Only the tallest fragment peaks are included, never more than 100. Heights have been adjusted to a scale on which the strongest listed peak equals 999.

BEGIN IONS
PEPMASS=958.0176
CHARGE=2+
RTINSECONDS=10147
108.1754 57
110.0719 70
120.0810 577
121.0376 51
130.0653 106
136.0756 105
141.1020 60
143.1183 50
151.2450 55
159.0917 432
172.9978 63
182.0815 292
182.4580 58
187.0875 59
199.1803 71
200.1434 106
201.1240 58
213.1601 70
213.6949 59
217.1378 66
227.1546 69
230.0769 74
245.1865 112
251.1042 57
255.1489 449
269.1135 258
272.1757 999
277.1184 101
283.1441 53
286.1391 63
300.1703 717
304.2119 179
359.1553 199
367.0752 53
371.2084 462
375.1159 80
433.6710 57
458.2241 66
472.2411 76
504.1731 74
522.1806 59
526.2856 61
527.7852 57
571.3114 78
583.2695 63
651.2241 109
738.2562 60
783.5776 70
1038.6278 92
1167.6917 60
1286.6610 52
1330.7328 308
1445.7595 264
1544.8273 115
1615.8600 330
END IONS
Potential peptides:
#1 WLAVDYENVRPDIVLL: fairly high
Modified residues: none | Chemical formula: C90H139N21O25 | Precursor mass error: -2.3 ppm | Explained intensity: 49% | Bond coverage: 6 of 15 | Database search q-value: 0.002 | From protein: Ornithine aminotransferase, mitochondrial (OAT, P04181) | Protein's organism: Homo sapiens | Precursor neutral mass: 1914.021 Da | Termini: one end was not made by the enzyme
Peak annotations:
m/z 136.08: imm. Y
m/z 159.09: imm. W
m/z 213.16: IV internal
m/z 245.19: y2
m/z 272.18: a2
m/z 286.14: AVD internal
m/z 300.17: b2
m/z 371.21: b3
m/z 522.18: DYEN internal
m/z 1038.63: y9
m/z 1330.73: y11
m/z 1445.76: y12
m/z 1544.83: y13
m/z 1615.86: y14

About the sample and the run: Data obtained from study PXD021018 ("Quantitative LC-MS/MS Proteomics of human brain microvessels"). This one is from Homo sapiens. Label-free quantitative proteomics of microvessels isolated from human brain samples to measure drug-metabolizing enzymes, transporters and other proteins for use in physiologically based pharmacokinetic models. The samples are individual donor brains. Recorded for this sample: material: brain microvessels; extract: tryptic peptides (FASP). Protease used: trypsin. Spectra were recorded on Q Exactive HF using HCD fragmentation.